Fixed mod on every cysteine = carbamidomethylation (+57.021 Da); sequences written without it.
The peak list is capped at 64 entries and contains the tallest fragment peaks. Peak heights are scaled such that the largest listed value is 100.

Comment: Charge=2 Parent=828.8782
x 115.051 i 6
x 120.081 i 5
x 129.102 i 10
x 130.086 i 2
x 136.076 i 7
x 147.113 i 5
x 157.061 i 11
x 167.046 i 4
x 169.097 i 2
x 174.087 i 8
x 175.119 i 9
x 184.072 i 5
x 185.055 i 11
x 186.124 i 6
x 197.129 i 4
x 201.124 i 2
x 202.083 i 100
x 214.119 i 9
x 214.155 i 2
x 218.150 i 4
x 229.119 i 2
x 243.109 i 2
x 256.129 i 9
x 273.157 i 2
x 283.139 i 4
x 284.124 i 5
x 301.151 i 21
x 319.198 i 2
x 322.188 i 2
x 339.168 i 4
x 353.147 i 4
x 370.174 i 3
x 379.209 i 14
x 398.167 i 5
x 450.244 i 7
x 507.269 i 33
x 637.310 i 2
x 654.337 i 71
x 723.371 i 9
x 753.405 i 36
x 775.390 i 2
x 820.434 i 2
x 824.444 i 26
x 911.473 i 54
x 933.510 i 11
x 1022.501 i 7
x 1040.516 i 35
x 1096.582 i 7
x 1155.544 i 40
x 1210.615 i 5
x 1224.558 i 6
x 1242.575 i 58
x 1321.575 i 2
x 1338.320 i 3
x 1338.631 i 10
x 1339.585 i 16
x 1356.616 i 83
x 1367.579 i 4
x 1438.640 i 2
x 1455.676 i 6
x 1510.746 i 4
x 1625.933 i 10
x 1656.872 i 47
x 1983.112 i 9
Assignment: SNVNSDESAVFGAGFR, 90%
Modifications: none
Formula: C70H105N21O26
Theoretical neutral mass: 1655.7540 Da
Explained intensity: 76%
Bonds covered: 14 of 15
Observed mass: 1655.742 Da
Peak assignments: 202.08 b2+ | 1356.62 y13+ | 654.34 y6+ | 1242.58 y12+ | 911.47 y9+ | 1155.54 y11+ | 753.41 y7+ | 1040.52 y10+ | 507.27 y5+ | 824.44 y8+ | 301.15 b3+ | 1339.59 y13-NH3+ | 379.21 y3+ | 185.06 b2-NH3+ | 175.12 y1+ | 214.12 internal NV | 174.09 a2+ | 450.24 y4+ | 1022.50 y10-H2O+ | 1224.56 y12-H2O+ | 1455.68 y14+ | 186.12 internal NV-CO | 398.17 b4-NH3+ | 184.07 b2-H2O+ | 284.12 b3-NH3+ | 120.08 imm F | 283.14 b3-H2O+ | 637.31 y6-NH3+ | 322.19 y2+ | 273.16 a3+

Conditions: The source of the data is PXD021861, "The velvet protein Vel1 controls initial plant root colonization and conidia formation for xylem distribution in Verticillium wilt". The origin of the sample is Verticillium dahliae JR2. Sample details: strain: JR2; material: mycelium; medium: potato dextrose medium; time: 72 h growth; extract: GFP-Trap affinity pull-down. Peptides were generated by digestion with trypsin. Source instrument: Q Exactive HF. The software merged each recognised isotope cluster into one peak at charge 1.